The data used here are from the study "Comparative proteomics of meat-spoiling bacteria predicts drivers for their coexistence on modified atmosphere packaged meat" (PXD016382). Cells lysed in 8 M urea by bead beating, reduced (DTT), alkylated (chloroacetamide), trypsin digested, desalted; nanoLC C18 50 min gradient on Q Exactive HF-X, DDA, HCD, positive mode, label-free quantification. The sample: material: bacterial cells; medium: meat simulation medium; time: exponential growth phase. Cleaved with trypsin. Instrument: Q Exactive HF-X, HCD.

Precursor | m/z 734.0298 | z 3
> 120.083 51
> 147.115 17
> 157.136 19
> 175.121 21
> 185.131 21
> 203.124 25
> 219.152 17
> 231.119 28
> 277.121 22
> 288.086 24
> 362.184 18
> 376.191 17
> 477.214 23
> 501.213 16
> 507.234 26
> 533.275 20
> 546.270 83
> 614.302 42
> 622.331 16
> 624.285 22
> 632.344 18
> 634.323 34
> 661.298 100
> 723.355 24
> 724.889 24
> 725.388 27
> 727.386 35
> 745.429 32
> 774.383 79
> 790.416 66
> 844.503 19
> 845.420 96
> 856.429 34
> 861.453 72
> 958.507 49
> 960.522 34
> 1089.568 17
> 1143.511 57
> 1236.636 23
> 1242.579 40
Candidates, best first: {"DHTFILEN(deam)GDVLALDGENAR": "95%"}
Modifications: deamidation on N8
Share of listed intensity explained: 55%
Bond coverage: 11 of 19
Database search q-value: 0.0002
Neutral mass: 2199.068 Da
Residues whose order the peaks leave open: D1-F4, N8-D10, G16-A19
Annotation:
> 120.083 51 <F immonium>
> 147.115 17 <?>
> 157.136 19 <LA-CO internal>
> 175.121 21 <y_1>
> 185.131 21 <LA internal>
> 203.124 25 <?>
> 219.152 17 <?>
> 231.119 28 <?>
> 277.121 22 <?>
> 288.086 24 <N(deam)GD internal>
> 362.184 18 <?>
> 376.191 17 <?>
> 477.214 23 <?>
> 501.213 16 <b_4>
> 507.234 26 <?>
> 533.275 20 <?>
> 546.270 83 <y_5>
> 614.302 42 <b_5>
> 622.331 16 <?>
> 624.285 22 <?>
> 632.344 18 <?>
> 634.323 34 <?>
> 661.298 100 <y_6>
> 723.355 24 <?>
> 724.889 24 <?>
> 725.388 27 <?>
> 727.386 35 <b_6>
> 745.429 32 <?>
> 774.383 79 <y_7>
> 790.416 66 <?>
> 844.503 19 <?>
> 845.420 96 <y_8>
> 856.429 34 <b_7>
> 861.453 72 <?>
> 958.507 49 <y_9>
> 960.522 34 <?>
> 1089.568 17 <?>
> 1143.511 57 <b_10>
> 1236.636 23 <?>
> 1242.579 40 <b_11>